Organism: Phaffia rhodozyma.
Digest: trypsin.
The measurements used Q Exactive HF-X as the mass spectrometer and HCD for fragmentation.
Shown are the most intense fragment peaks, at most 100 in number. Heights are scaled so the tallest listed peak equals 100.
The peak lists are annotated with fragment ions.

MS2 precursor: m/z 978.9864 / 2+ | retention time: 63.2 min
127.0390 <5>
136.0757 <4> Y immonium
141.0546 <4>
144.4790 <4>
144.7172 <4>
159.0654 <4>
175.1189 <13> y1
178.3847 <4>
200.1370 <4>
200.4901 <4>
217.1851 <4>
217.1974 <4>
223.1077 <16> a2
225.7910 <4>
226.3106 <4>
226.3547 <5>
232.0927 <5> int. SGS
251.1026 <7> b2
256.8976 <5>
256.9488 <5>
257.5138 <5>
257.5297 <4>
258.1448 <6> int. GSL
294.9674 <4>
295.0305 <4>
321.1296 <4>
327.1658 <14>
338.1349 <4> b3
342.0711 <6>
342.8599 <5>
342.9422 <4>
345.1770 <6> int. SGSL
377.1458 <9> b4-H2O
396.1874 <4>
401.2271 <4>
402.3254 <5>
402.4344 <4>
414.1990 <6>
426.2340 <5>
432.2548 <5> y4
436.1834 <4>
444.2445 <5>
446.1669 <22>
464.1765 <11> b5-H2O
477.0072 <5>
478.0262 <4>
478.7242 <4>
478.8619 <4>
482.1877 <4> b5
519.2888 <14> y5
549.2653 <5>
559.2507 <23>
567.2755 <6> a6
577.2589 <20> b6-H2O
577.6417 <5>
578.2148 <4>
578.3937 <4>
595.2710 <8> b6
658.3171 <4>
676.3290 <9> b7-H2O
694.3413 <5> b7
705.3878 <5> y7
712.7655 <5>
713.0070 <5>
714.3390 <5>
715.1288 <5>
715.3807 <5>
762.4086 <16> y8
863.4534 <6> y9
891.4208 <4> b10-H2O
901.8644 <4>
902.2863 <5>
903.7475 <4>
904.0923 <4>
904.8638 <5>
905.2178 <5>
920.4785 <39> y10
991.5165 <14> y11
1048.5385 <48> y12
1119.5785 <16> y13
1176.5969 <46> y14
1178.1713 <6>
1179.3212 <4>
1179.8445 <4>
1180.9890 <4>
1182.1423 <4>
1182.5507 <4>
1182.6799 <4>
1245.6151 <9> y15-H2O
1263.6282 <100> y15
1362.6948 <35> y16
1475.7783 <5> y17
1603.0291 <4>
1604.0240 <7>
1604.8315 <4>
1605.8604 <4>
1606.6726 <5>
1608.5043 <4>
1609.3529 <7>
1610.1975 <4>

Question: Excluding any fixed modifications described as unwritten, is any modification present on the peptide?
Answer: No, none.

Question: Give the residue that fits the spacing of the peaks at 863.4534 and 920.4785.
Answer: A residue mass of 57.0215, that of glycine (G), matches the observed gap of 57.0251.

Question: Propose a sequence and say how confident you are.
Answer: SYSGSLVSGAGAGTGSVSSGLR [very strong]